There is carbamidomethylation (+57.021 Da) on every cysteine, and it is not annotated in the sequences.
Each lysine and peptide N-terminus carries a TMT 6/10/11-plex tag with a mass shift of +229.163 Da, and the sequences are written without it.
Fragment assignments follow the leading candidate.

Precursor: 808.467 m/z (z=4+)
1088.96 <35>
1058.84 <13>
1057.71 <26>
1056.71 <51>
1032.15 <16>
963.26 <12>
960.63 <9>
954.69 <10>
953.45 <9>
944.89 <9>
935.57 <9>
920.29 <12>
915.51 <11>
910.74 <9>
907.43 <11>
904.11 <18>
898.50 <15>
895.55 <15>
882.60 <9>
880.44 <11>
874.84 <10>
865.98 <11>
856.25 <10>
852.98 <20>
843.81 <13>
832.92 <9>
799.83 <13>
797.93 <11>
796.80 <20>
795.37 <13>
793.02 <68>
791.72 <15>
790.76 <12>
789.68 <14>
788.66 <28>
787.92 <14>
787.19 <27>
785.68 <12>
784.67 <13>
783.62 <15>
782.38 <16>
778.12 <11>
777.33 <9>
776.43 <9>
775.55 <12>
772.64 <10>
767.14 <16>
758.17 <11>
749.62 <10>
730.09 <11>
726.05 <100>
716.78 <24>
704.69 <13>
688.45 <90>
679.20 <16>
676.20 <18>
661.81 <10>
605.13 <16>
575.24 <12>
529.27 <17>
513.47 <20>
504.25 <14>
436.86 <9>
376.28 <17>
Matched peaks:
mz,ion
376.28,y1
504.25,y2
513.47,b7^2
575.24,y3
676.20,y4
688.45,b16^3
726.05,b11^2 or b17^3
775.55,y5
782.38,b4
856.25,b13^2
963.26,b15^2
1056.71,y8
1057.71,y8 isotope
Possible peptides:
1. RWLPAGDALLQM[Oxidation]ITIHLPSPVTAQK 0.99
Modifications: oxidation on M12 | Explained intensity: 35% | Backbone bonds with an ion: 11 of 24 | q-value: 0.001 | Protein: Elongation factor 2 (EEF2, P13639) | Species: Homo sapiens | Precursor neutral mass: 3229.839 Da | Residues the ladder does not order: R1-P4, A5-D7, A8-I13, T14-I15, P18-P20

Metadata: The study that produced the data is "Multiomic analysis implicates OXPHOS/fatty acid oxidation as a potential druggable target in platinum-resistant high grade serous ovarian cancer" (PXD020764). Organism: Homo sapiens. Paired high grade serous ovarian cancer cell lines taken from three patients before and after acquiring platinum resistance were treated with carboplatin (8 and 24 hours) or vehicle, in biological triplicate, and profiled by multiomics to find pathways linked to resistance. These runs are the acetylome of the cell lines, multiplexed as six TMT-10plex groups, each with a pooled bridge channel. Cell lysates digested, acetyl-lysine peptides enriched with an antibody, TMT-10plex labelled with a pooled bridge channel, analysed by LC-MS/MS on an Orbitrap Fusion. Recorded for this sample: material: cells; health: high grade serous ovarian cancer; extract: acetyl-lysine peptide enrichment (acetylome); multiplexed conditions: cell line pairs (platinum-sensitive and resistant), carboplatin 8 h, 24 h or vehicle, plus bridge channel. The proteins were cleaved with trypsin. Recorded with CID fragmentation (instrument: Orbitrap Fusion). Expect fragment mass errors of up to 0.5 m/z.